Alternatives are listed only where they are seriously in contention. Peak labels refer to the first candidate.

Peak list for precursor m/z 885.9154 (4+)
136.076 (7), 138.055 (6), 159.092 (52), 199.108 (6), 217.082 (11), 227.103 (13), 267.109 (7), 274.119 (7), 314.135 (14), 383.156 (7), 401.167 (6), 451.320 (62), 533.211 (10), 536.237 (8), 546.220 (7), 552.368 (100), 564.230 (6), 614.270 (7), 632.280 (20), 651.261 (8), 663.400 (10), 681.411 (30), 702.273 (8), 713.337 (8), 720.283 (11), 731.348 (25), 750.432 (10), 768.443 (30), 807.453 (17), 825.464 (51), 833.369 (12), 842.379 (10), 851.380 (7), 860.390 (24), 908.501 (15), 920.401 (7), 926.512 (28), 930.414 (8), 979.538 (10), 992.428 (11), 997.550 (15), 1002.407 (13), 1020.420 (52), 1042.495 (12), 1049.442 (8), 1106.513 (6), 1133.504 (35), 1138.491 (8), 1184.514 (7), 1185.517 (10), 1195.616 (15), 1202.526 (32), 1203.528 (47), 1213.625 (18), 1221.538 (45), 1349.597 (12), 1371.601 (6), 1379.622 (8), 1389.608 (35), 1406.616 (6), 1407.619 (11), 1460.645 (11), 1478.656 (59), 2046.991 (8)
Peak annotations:
y(1): 451.320
y(2): 552.368
y(3): 681.411
y(4): 768.443
y(5): 825.464
y(6): 926.512
y(7): 997.550
y(9): 1213.625
b(2): 267.109
b(4): 533.211
b(5): 632.280
b(6): 731.348
b(7): 860.390
b(8): 1020.420
b(9): 1133.504
b(11): 1406.616
y(3)-H2O: 663.400
y(4)-H2O: 750.432
y(5)-H2O: 807.453
y(6)-H2O: 908.501
y(7)-H2O: 979.538
y(9)-H2O: 1195.616
b(5)-H2O: 614.270
b(6)-H2O: 713.337
b(7)-H2O: 842.379
b(8)-H2O: 1002.407
b(10)-H2O: 1202.526
b(16)-H2O²⁺: 930.414
b(24)-H2O²⁺: 1349.597
a(8): 992.428
internal PE-CO: 199.108
internal ES: 217.082
internal PE: 227.103
internal SW: 274.119
internal PES: 314.135
internal PESS: 401.167
internal PESSY: 564.230
internal PESSYS: 651.261
Imm-Y: 136.076
Imm-W: 159.092
b(10)-H2O 13C: 1203.528
b(11) 13C: 1407.619
First choice: EHEHVVEC[+57.0215]ISWAPESSYSSISEATGSETK[+304.2071] [secure]
Elemental formula: C145[13C]7H231N37[15N]2O56S
Precursor error: +0.1 ppm
Intensity explained: 75%
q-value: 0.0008

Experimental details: Organism of origin: Rattus norvegicus. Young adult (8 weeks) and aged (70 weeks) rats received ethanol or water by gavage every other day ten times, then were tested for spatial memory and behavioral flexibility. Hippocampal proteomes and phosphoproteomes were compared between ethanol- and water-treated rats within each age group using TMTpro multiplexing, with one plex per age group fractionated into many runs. Conditions of this sample: material: hippocampus; time: young adult (8 weeks old at start); tmt mix: ethanol gavage and water gavage rats; fraction: 9. Digestion: trypsin. The spectra were recorded on Q Exactive HF.